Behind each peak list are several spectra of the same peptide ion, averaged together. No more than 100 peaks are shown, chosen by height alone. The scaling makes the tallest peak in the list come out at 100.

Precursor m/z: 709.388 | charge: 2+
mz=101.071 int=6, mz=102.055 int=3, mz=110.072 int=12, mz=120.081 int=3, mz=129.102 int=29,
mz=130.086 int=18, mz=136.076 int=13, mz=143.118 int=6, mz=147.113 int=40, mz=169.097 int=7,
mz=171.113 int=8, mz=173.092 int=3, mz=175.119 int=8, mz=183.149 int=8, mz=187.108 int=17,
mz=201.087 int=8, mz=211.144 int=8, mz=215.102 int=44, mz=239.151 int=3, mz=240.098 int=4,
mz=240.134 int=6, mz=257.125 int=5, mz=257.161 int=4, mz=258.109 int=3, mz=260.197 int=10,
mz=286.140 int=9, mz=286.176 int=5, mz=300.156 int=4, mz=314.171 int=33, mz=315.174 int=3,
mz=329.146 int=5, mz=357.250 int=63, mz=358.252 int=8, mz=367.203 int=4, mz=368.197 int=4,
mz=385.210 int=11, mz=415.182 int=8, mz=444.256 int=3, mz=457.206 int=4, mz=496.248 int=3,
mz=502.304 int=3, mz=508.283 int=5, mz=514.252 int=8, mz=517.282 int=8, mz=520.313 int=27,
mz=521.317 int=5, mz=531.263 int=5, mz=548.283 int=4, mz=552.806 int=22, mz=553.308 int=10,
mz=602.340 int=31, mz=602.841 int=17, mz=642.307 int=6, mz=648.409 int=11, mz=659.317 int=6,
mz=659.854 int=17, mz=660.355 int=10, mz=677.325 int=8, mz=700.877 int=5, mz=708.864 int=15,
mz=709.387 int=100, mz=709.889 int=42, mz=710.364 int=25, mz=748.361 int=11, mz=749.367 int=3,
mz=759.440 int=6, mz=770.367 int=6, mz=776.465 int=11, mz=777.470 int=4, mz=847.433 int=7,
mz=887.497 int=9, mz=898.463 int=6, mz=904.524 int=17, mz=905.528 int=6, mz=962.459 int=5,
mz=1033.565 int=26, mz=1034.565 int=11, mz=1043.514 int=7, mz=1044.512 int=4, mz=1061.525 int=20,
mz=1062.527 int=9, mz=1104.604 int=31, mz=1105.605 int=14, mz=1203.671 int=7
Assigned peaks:
* 709.387 = precursor(2+)
* 357.250 = y3
* 215.102 = b2
* 709.889 = precursor(2+) 13C
* 147.113 = y1
* 314.171 = b3
* 602.340 = y10(2+)
* 1104.604 = y9
* 129.102 = y1-18
* 520.313 = y4
* 1033.565 = y8
* 552.806 = y9(2+)
* 1061.525 = b9
* 130.086 = y1-17
* 659.854 = y11(2+)
* 187.108 = a2
* 904.524 = y7
* 602.841 = y10(2+) 13C
* 1105.605 = y9 13C
* 136.076 = Imm-Y
* 1034.565 = y8 13C
* 776.465 = y6
* 385.210 = b4
* 648.409 = y5
* 660.355 = y11(2+) 13C
* 260.197 = y2
* 553.308 = y9(2+) 13C
* 887.497 = y7-17
* 286.140 = internal-DVA
* 1062.527 = b9 13C
* 415.182 = internal-DVAE
* 201.087 = internal-AE
* 183.149 = internal-PL-28
* 171.113 = internal-VA
* 358.252 = y3 13C
* 514.252 = b5
* 517.282 = y8(2+)
* 211.144 = internal-PL
* 1203.671 = y10
* 1043.514 = b9-18
* 770.367 = b7
* 905.528 = y7 13C
* 898.463 = b8
* 101.071 = Imm-Q
* 642.307 = b6
* 759.440 = y6-17
* 143.118 = internal-VA-28
* 700.877 = precursor-17(2+)
* 521.317 = y4 13C
* 329.146 = internal-AEQ
* 286.176 = a3
* 508.283 = y8-18(2+)
* 531.263 = b9(2+)
* 257.125 = internal-QQ
* 240.098 = internal-EQ-18
* 300.156 = internal-VAE
* 1044.512 = b9-18 13C
* 257.161 = internal-QK
* 548.283 = internal-QQKY
* 457.206 = internal-AEQQ
* 777.470 = y6 13C
* 258.109 = internal-EQ
* 315.174 = b3 13C
* 502.304 = y4-18
* 444.256 = y7-17(2+)
* 173.092 = internal-AE-28
* 102.055 = Imm-E
Top candidate: VDVAEQQKYPLK 99%
Intensity explained: 88%

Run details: Sample from Escherichia coli. The spectra were recorded with HCD fragmentation.